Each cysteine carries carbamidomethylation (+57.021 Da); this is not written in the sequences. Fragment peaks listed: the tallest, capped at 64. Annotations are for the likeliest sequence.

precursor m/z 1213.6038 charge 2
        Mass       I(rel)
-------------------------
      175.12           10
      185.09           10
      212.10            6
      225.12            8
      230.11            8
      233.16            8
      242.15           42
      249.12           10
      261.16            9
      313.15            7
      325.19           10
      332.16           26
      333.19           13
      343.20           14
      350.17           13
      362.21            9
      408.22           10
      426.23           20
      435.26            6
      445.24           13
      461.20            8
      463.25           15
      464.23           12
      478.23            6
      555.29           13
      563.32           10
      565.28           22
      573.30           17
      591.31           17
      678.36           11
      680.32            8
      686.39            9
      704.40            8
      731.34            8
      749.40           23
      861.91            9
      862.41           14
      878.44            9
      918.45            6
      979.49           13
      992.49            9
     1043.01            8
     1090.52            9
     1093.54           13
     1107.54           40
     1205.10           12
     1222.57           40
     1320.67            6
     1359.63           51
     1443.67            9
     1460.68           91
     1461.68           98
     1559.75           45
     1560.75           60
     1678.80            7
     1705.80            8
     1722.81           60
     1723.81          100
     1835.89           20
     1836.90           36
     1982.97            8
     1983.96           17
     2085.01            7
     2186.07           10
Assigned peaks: y(1) at 175.12; internal-QT-H2O at 212.10; b(2)-NH3 at 225.12; internal-QT at 230.11; internal-FI-CO at 233.16; b(2) at 242.15; internal-TF at 249.12; internal-FI at 261.16; b(3)-H2O at 325.19; internal-TTF-H2O at 332.16; y(3) at 333.19; b(3) at 343.20; internal-TTF at 350.17; internal-TFI at 362.21; b(4)-H2O at 426.23; internal-TTFI at 463.25; y(4) at 464.23; internal-QTTF at 478.23; a(5) at 563.32; y(5) at 565.28; b(5)-H2O at 573.30; b(5) at 591.31; y(6) at 678.36; y(12)++ at 680.32; b(6)-H2O at 686.39; b(6) at 704.40; y(7) at 749.40; y(15)++ at 861.91; y(15)++ 13C at 862.41; y(8) at 878.44; y(16)++ at 918.45; y(9) at 979.49; y(10)-NH3 at 1090.52; y(10) at 1107.54; prec-NH3++ at 1205.10; y(11) at 1222.57; y(12) at 1359.63; y(13) at 1460.68; y(13) 13C at 1461.68; y(14) at 1559.75; y(14) 13C at 1560.75; y(15) at 1722.81; y(15) 13C at 1723.81; y(16) at 1835.89; y(16) 13C at 1836.90; y(17) at 1982.97; y(17) 13C at 1983.96
Possible sequences: {"LQTTFIYVTHDQTEALTMGTR": "99%"}
Formula: C106H168N28O35S
Source protein: ABC transporter related protein (Cthe_1862, A3DGK4)
Protein positions: 184-204
Protein's organism: Acetivibrio thermocellus
Order taken from the database: L1-Q2, G19-T20

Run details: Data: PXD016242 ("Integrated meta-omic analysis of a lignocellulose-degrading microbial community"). The sample: organism: SEM1b microbial consortium (Ruminiclostridium thermocellum, Coprothermobacter proteolyticus, Methanothermobacter thermautotrophicus and others); material: cells from culture; medium: spruce cellulose medium; time: 13 h. Protein cleavage by trypsin. Fragmentation by HCD; spectra measured on Q Exactive.